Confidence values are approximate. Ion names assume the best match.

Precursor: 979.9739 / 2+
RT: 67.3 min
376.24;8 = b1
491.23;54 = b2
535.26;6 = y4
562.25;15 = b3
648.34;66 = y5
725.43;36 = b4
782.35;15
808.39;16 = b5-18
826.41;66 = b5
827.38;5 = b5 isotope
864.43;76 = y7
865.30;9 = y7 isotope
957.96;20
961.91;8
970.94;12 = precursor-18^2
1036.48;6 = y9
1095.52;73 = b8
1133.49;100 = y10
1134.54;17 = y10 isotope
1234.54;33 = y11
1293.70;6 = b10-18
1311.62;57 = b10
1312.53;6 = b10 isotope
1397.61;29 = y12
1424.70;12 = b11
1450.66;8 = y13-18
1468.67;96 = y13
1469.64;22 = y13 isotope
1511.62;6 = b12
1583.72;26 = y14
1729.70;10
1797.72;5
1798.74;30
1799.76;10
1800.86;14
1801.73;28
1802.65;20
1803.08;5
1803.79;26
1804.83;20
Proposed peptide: [TMTpro]-ADAYTPGDTDLSWSR
Reliability: confident
Theoretical neutral mass: 1957.9342 Da
Precursor error: -0.5 ppm
Share of listed intensity explained: 80%
From protein: OpcA, an allosteric effector of glucose-6-phosphate dehydrogenase, actinobacterial (KY5_1862, A0A291Q515)
Protein positions: 165-179
Species: Streptomyces formicae

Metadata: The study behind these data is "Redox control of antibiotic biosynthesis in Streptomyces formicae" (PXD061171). Species: Streptomyces formicae. The sample: material: whole-cell biomass; medium: SFM agar; time: 5 days growth. Enzyme used for proteolysis: trypsin. The fragmentation method was CID, and the measurements were made on Orbitrap Eclipse. Fragment masses are of low resolution, good to about 0.5 m/z.